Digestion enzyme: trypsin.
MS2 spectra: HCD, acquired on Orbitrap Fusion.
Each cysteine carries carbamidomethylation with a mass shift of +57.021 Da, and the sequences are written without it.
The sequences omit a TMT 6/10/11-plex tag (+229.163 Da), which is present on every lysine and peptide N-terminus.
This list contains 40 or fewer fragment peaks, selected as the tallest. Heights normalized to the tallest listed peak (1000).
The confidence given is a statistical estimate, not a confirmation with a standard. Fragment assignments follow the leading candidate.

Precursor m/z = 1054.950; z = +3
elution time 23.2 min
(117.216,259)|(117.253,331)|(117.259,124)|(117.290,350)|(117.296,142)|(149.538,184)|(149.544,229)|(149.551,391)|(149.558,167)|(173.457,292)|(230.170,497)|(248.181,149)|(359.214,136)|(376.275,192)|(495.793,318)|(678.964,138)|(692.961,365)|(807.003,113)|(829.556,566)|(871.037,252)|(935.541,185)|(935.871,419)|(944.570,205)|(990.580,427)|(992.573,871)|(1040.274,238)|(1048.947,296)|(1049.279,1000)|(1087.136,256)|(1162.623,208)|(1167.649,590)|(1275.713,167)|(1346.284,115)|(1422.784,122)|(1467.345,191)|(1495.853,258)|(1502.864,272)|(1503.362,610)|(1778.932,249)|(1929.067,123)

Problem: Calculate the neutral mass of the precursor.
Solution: Evaluating 3 × (m/z − 1.00728) gives 3161.828 Da.

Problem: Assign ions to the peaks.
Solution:
376.28 → y1
990.58 → y6
495.79 → y6^2+
1162.62 → y8
1275.71 → y9
1422.78 → y10
1778.93 → y13
1167.65 → y16^2+
1346.28 → y17^2+
359.21 → b1
829.56 → b3
692.96 → b6^2+
807.00 → b8^2+
871.04 → b9^2+
944.57 → b10^2+
1087.14 → b13^2+
1048.95 → parent-18^3+
1049.28 → parent-17^3+
230.17 → whole tag

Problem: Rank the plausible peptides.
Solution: ELKPTKPMQFLGDEETVRK
P(correct): 99%